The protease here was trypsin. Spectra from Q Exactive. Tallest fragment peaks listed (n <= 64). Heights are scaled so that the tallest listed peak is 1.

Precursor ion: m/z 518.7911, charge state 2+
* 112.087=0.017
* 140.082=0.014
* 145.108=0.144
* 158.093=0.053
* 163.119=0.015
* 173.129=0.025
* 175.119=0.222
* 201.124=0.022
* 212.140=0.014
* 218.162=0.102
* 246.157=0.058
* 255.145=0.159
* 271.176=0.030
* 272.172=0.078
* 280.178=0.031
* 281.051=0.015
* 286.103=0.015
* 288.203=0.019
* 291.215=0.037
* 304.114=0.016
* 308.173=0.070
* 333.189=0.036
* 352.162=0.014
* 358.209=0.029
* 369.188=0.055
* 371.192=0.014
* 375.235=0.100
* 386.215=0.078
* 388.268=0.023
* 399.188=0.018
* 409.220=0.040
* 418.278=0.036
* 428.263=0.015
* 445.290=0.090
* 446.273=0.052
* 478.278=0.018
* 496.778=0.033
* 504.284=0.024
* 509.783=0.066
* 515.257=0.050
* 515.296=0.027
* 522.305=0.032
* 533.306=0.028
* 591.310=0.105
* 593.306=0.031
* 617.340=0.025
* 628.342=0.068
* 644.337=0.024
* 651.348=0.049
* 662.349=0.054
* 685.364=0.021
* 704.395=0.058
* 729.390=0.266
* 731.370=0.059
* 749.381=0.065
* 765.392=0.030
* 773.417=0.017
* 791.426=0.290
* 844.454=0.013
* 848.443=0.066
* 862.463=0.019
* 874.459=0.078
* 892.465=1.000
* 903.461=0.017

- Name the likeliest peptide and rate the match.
  [iTRAQ4plex]-TSLSESIR
Estimated confidence: confident, 99%

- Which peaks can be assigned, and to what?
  {"175.119": "y(1)", "288.203": "y(2)", "375.235": "y(3)", "591.310": "y(5)", "704.395": "y(6)", "791.426": "y(7)", "246.157": "b(1)", "333.189": "b(2)", "446.273": "b(3)", "533.306": "b(4)", "662.349": "b(5)", "749.381": "b(6)", "862.463": "b(7)", "158.093": "y(1)-NH3", "271.176": "y(2)-NH3", "358.209": "y(3)-NH3", "773.417": "y(7)-H2O", "428.263": "b(3)-H2O", "515.296": "b(4)-H2O", "644.337": "b(5)-H2O", "731.370": "b(6)-H2O", "844.454": "b(7)-H2O", "218.162": "a(1)", "418.278": "a(3)", "509.783": "p-H2O^2", "286.103": "internal SES-H2O", "304.114": "internal SES", "112.087": "Imm-R-NH3", "145.108": "tag ion"}

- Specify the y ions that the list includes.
  y1, y2, y3, y5, y6 and y7.